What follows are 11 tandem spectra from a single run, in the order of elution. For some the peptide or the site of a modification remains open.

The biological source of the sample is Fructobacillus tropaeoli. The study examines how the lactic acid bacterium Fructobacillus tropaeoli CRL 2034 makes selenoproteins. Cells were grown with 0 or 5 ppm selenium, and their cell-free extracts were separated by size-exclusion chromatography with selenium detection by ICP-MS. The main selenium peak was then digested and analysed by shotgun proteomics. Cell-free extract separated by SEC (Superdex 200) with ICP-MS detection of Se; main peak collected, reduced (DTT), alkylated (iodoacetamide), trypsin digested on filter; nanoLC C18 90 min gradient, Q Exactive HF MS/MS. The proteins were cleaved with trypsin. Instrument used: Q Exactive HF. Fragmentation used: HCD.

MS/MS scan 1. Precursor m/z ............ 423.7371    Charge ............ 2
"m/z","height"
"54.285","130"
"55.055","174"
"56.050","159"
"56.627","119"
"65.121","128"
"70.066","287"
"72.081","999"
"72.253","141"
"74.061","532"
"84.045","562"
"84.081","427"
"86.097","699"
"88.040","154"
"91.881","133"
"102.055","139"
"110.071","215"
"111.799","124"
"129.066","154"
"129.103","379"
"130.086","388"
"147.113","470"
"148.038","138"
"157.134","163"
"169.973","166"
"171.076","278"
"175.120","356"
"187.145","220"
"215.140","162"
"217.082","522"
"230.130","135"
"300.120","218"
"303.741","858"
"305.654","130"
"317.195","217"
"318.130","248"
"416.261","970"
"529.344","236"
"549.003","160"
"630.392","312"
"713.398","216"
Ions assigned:
y1: 175.120
y3: 317.195
y4: 416.261
y5: 529.344
y6: 630.392
b2: 217.082
b3: 318.130
b3-H2O: 300.120
a1: 74.061
int TI-CO: 187.145
int TI: 215.140
imm V: 72.081
imm L/I: 86.097
imm D: 88.040
Rank 1: TDTIVAAR (prob. 0.99)
Calculated mass: 845.4607 Da
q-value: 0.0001
Precursor neutral mass: 845.460 Da

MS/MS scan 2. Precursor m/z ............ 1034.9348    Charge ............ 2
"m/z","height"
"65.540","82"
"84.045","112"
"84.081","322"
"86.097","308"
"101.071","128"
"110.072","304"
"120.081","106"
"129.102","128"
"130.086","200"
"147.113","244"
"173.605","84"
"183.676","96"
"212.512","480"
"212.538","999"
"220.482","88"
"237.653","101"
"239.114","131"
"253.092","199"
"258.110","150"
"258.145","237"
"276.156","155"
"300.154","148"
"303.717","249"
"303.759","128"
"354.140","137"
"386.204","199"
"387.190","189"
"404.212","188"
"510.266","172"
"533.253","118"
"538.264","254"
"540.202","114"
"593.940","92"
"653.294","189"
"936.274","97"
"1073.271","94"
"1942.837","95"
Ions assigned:
y1: 147.113
y2: 276.156
y3: 404.212
y4: 533.253
b3: 300.154
b5: 538.264
b6: 653.294
y1-H2O: 129.102
y1-NH3: 130.086
y2-H2O: 258.145
y3-H2O: 386.204
y3-NH3: 387.190
a5: 510.266
int THD: 354.140
imm E-H2O: 84.045
imm K-NH3: 84.081
imm L/I: 86.097
imm Q: 101.071
imm H: 110.072
imm F: 120.081
Rank 1: IGETHDGASQM(+15.99)DFMEQEK (prob. 0.80) or IGETHDGASQMDFM(+15.99)EQEK (prob. 0.05)
The peaks do not settle the modification site.
Precursor neutral mass: 2067.855 Da

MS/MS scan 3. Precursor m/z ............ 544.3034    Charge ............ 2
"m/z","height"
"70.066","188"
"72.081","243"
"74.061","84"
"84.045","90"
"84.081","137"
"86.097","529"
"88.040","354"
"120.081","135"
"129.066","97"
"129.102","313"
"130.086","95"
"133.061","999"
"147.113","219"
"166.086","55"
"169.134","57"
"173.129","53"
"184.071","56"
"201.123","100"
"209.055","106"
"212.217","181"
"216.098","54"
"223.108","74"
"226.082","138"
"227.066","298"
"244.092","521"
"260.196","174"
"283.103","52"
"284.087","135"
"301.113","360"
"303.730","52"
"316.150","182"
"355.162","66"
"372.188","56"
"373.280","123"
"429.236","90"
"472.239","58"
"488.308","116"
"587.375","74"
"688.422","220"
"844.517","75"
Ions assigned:
y1: 147.113
y2: 260.196
y3: 373.280
y4: 488.308
y5: 587.375
y6: 688.422
y8: 844.517
b2: 244.092
b3: 301.113
y1-H2O: 129.102
y1-NH3: 130.086
b2-H2O: 226.082
b2-NH3: 227.066
b3-H2O: 283.103
b3-NH3: 284.087
a1: 88.040
a2: 216.098
int VT-CO: 173.129
int VT: 201.123
int TVD: 316.150
int TVDI: 429.236
imm V: 72.081
imm T: 74.061
imm Q-NH3: 84.045
imm K-NH3: 84.081
imm L/I: 86.097
Rank 1: DQGVTVDILK (prob. 0.99)
Calculated mass: 1086.5921 Da
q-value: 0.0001
Precursor neutral mass: 1086.592 Da

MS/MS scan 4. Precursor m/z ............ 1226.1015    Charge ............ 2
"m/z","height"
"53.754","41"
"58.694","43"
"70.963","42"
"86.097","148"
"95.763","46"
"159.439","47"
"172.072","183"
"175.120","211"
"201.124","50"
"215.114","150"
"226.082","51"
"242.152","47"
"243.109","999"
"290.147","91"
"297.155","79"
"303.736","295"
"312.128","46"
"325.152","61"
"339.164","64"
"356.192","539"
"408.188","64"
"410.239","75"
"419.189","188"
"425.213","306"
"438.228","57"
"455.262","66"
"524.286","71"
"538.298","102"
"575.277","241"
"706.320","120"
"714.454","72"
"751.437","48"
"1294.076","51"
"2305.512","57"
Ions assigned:
y1: 175.120
y2: 290.147
y3: 419.189
y5: 575.277
y6: 706.320
b2: 172.072
b3: 243.109
b4: 356.192
b5: 455.262
b3-NH3: 226.082
b4-NH3: 339.164
b6-H2O: 524.286
a3: 215.114
int SI: 201.124
int GAL: 242.152
imm L/I: 86.097
Rank 1: NGALVSINQGQTTNYAIMGVEDR (prob. 0.90)
Calculated mass: 2450.1860 Da
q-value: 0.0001
Precursor neutral mass: 2450.188 Da

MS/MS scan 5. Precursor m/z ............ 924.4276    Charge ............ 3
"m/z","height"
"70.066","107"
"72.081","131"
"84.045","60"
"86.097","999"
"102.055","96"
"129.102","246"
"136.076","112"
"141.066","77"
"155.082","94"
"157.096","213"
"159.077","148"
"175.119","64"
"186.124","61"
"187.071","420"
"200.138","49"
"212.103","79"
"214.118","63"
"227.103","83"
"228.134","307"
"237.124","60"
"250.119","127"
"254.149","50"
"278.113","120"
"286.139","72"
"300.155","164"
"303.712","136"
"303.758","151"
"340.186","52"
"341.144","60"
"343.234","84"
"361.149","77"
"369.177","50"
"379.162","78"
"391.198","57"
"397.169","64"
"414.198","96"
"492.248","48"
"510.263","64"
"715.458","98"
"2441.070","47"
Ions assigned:
y1: 175.119
y4: 510.263
b2: 187.071
b3: 300.155
b4: 414.198
b4-NH3: 397.169
a2: 159.077
int LN-CO: 200.138
int NP: 212.103
int PE: 227.103
int LN: 228.134
int NY-CO: 250.119
int NY: 278.113
int PEI: 340.186
int NPE: 341.144
int NYT-H2O: 361.149
int NYT: 379.162
int LNY: 391.198
int LNYT: 492.248
imm P: 70.066
imm V: 72.081
imm E-H2O: 84.045
imm L/I: 86.097
imm E: 102.055
imm Y: 136.076
Rank 1: GELNYTINPEITMHM(+15.99)DGTEVSFTR (prob. 0.40) or GELNYTINPEITM(+15.99)HMDGTEVSFTR (prob. 0.20)
The peaks do not settle the modification site.
Precursor neutral mass: 2770.261 Da

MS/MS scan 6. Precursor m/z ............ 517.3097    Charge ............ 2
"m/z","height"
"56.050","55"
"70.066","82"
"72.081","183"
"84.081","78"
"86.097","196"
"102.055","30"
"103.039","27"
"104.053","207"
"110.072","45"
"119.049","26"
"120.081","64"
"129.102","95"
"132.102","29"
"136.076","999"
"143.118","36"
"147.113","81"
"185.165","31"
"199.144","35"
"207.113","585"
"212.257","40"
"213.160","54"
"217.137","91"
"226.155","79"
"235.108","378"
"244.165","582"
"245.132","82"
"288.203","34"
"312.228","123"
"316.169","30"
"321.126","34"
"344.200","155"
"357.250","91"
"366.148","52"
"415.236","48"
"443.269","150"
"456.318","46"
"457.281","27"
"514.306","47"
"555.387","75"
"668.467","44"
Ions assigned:
y1: 147.113
y2: 244.165
y3: 357.250
y4: 456.318
y5: 555.387
y6: 668.467
b2: 235.108
b3: 366.148
y1-H2O: 129.102
y2-H2O: 226.155
a2: 207.113
int LV-CO: 185.165
int VV: 199.144
int LV: 213.160
int ML-CO: 217.137
int ML: 245.132
int LVV: 312.228
int AML: 316.169
int MLV: 344.200
int AMLV: 415.236
int MLVV: 443.269
imm P: 70.066
imm V: 72.081
imm K-NH3: 84.081
imm L/I: 86.097
imm M: 104.053
imm Y: 136.076
Rank 1: YAMLVVIPK (prob. 0.99)
Calculated mass: 1032.6042 Da
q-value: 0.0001
Precursor neutral mass: 1032.605 Da

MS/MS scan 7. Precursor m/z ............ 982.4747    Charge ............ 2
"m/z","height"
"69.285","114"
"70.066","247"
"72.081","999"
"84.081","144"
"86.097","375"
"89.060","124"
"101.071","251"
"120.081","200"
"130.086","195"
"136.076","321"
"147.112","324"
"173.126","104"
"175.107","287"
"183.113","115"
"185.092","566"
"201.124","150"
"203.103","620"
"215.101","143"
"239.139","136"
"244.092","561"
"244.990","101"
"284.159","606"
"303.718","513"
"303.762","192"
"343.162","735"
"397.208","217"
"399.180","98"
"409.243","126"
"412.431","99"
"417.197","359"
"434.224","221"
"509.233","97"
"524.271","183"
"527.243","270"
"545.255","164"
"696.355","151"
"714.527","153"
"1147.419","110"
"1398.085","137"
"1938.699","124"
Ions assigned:
y1: 147.112
y3: 409.243
y4: 524.271
y6: 696.355
b2: 203.103
b4: 417.197
b5: 545.255
y1-NH3: 130.086
b2-H2O: 185.092
b3-H2O: 284.159
b5-H2O: 527.243
a2: 175.107
int TV-CO: 173.126
int TV-H2O: 183.113
int TV: 201.124
int VD: 215.101
int DQ: 244.092
int VDQ: 343.162
imm V: 72.081
imm K-NH3: 84.081
imm Q: 101.071
imm Y: 136.076
Rank 1: TTVDQVYTSAMATADYVK (prob. 0.90)
Calculated mass: 1962.9245 Da
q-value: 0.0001
Precursor neutral mass: 1962.935 Da

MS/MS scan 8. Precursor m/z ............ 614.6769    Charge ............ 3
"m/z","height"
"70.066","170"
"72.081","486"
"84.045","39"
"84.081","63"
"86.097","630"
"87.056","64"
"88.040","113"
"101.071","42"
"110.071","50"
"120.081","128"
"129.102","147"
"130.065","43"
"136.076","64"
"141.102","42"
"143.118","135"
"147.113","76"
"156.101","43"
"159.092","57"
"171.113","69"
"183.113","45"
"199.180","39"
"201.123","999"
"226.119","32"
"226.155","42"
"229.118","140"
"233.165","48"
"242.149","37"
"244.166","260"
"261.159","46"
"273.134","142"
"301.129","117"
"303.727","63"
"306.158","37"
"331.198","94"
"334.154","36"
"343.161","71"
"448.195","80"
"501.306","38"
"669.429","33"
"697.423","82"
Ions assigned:
y1: 147.113
y2: 244.166
y3: 331.198
y5: 501.306
y7: 697.423
b2: 229.118
b3: 343.161
y1-H2O: 129.102
y2-H2O: 226.155
y5-H2O²⁺: 242.149
a1: 88.040
a2: 201.123
int GI-CO: 143.118
int GI: 171.113
int FL-CO: 233.165
int FL: 261.159
int NW-CO: 273.134
int NW: 301.129
int WF-CO: 306.158
int WF: 334.154
int NWF: 448.195
imm P: 70.066
imm V: 72.081
imm K-NH3: 84.081
imm L/I: 86.097
imm N: 87.056
imm F: 120.081
imm W: 159.092
Rank 1: DINWFLLDKPVGISPK (prob. 0.90)
Calculated mass: 1841.0087 Da
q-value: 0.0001
Precursor neutral mass: 1841.009 Da

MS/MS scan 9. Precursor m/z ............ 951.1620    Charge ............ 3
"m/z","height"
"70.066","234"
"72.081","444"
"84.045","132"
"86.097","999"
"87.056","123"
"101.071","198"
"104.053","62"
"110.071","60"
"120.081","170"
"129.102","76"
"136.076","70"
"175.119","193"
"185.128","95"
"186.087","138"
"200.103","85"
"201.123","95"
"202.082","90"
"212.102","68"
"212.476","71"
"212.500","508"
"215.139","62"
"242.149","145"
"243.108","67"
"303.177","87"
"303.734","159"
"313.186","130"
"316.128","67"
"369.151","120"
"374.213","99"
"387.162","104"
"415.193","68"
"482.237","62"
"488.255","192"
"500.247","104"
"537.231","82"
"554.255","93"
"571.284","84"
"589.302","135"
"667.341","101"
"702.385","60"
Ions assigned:
y1: 175.119
y2: 303.177
y3: 374.213
y4: 488.255
y5: 589.302
y6: 702.385
b2: 186.087
b4: 387.162
b5: 500.247
b6: 571.284
b4-H2O: 369.151
b5-H2O: 482.237
b6-NH3: 554.255
b7-NH3: 667.341
int LA: 185.128
int QA: 200.103
int SL: 201.123
int NS: 202.082
int PN: 212.102
int IT: 215.139
int LQ: 242.149
int NQ: 243.108
int LQA: 313.186
int TANQ: 415.193
imm P: 70.066
imm V: 72.081
imm Q-NH3: 84.045
imm L/I: 86.097
imm N: 87.056
imm Q: 101.071
Rank 1: ANNSLAITANQVLQAISNDPNLTNAQR (prob. 0.90)
Calculated mass: 2850.4584 Da
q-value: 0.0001
Precursor neutral mass: 2850.464 Da

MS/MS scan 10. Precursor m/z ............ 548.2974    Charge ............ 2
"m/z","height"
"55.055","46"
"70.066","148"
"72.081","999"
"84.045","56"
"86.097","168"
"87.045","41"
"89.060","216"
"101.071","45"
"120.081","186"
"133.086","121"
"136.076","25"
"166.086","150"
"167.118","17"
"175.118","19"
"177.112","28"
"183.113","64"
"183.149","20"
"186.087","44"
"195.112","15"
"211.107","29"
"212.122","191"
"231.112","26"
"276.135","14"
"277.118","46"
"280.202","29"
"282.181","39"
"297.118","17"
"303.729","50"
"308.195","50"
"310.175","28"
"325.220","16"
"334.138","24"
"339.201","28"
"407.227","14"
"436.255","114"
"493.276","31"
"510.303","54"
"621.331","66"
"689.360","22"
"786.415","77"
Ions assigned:
y1: 166.086
y6: 689.360
y7: 786.415
b2: 211.107
b3: 310.175
b4: 407.227
y2-H2O: 276.135
y2-NH3: 277.118
y3-NH3: 334.138
a1: 84.045
a2: 183.113
a3: 282.181
int PP-CO: 167.118
int QG: 186.087
int PP: 195.112
int PPL: 308.195
int PLQ: 339.201
int PPLQ: 436.255
int PPLQG: 493.276
int PPLQGQ: 621.331
imm P: 70.066
imm V: 72.081
imm L/I: 86.097
imm Q: 101.071
imm F: 120.081
Rank 1: (-17.03)-QVVPPLQGQF (prob. 0.90)
Calculated mass: 1094.5760 Da
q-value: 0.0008
Precursor neutral mass: 1094.580 Da

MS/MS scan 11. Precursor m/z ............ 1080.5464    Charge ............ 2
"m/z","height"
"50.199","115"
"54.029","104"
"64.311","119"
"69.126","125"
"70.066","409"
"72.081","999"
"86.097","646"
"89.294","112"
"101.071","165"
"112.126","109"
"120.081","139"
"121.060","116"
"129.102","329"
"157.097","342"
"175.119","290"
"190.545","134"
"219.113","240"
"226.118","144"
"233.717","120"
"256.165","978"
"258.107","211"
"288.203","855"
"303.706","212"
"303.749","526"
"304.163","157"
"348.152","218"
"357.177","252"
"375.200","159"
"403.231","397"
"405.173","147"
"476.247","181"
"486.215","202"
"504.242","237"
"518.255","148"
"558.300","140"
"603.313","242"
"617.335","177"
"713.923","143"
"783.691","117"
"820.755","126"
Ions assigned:
y1: 175.119
y2: 288.203
y4: 518.255
b2: 157.097
b3: 256.165
b4: 403.231
b6: 603.313
a2: 129.102
int FA: 219.113
int AEG: 258.107
int FAE: 348.152
int LNE: 357.177
int FAEG: 405.173
imm V: 72.081
imm L/I: 86.097
imm F: 120.081
Rank 1: GVVFAEGVVEEALNEVDDLR (prob. 0.90)
Calculated mass: 2159.0746 Da
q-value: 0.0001
Precursor neutral mass: 2159.078 Da